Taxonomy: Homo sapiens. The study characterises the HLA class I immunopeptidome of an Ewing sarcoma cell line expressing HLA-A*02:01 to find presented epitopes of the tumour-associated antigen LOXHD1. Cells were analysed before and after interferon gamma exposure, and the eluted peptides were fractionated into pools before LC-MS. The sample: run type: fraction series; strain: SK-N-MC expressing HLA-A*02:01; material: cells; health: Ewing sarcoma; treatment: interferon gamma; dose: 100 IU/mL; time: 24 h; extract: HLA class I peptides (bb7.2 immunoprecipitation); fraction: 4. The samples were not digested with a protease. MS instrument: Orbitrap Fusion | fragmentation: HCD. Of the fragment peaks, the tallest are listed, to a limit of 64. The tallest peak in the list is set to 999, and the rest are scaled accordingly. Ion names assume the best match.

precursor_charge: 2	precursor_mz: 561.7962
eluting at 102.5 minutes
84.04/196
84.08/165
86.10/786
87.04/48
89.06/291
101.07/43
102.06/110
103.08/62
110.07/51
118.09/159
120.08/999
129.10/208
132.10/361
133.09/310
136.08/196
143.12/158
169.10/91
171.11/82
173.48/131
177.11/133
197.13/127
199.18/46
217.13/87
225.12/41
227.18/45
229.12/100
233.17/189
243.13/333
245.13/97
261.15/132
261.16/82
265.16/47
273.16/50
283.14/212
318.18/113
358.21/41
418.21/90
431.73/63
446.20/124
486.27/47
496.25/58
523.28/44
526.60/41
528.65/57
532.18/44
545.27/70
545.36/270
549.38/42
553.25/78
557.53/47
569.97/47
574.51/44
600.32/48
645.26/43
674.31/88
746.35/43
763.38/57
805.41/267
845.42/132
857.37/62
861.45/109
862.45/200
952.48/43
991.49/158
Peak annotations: y1 +L = 132.10, y2 +E = 261.15, y4 +YV = 523.28, y7 +PAN = 805.41, y8 +F = 952.48, b2 +GL = 171.11, b3 +F = 318.18, b5 +PA = 486.27, b6 +N = 600.32, b7 +Y = 763.38, b8 +V = 862.45, b9 +E = 991.49, y2-H2O = 243.13, b7-NH3 = 746.35, b8-NH3 = 845.42, a2 = 143.12, int. PA = 169.10, int. FP-CO = 217.13, int. VE = 229.12, int. LF-CO = 233.17, int. FP = 245.13, int. LF = 261.16, int. PAN = 283.14, int. LFP = 358.21, int. PANY = 446.20, int. PANYV = 545.27, int. PANYVE = 674.31, E-H2O immonium = 84.04, L/I immonium = 86.10, E immonium = 102.06, F immonium = 120.08, Y immonium = 136.08
Best hit: GLFPANYVEL - firm, 99%
PTMs: none | Precursor mass error: +1.9 ppm | Share of listed intensity explained: 65% | Bonds covered: 7 of 9 | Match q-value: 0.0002 | From protein: Src substrate cortactin (CTTN, Q14247) | Protein positions: 539-548 | Measured neutral mass: 1121.578 Da | Stretches of unproven order: G1-L2, P4-A5